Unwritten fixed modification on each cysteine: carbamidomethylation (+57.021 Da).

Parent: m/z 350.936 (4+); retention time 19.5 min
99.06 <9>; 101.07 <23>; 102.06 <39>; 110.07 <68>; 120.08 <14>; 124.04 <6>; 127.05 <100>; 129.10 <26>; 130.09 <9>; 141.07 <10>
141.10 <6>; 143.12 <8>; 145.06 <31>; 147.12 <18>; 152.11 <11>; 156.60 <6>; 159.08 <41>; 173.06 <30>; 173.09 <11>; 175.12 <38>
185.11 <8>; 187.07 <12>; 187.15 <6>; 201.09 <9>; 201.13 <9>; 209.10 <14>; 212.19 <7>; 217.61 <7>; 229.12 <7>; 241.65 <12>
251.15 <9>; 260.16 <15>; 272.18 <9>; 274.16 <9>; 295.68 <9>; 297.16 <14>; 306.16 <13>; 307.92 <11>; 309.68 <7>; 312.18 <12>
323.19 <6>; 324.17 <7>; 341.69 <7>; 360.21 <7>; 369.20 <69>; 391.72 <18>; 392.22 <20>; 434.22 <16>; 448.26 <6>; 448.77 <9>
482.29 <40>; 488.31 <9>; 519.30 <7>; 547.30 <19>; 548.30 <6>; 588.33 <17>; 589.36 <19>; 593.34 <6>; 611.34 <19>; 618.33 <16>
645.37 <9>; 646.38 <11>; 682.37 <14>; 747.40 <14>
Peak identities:
- Imm-E, 102.06
- Imm-H, 110.07
- a2, 145.06
- y2(2+), 156.60
- b2, 173.06
- y1, 175.12
- y3(2+), 185.11
- y4(2+), 241.65
- y5-H2O(2+), 297.16
- internal PAH, 306.16
- y12(4+), 307.92
- y2, 312.18
- y6(2+), 341.69
- y3, 369.20
- y4, 482.29
- internal PAHAGL, 547.30
- y5, 611.34
- y6, 682.37
Match: GDPAHAGLAELGHR 0.99
Mods: none
Theoretical neutral mass: 1399.6957 Da
Share of listed intensity explained: 42%
Cleavages seen: 7 of 13
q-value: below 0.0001
Protein: Pre-B-cell leukemia transcription factor-interacting protein 1 (PBXIP1, Q96AQ6)
Taxon: Homo sapiens
Measured neutral mass: 1399.715 Da

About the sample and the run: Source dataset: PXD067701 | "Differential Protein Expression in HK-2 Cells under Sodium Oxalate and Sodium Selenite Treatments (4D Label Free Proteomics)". Sampled organism(s): Homo sapiens. Sample conditions: strain: HK-2; material: cells. Cleaved with trypsin. These are HCD spectra acquired on Q Exactive.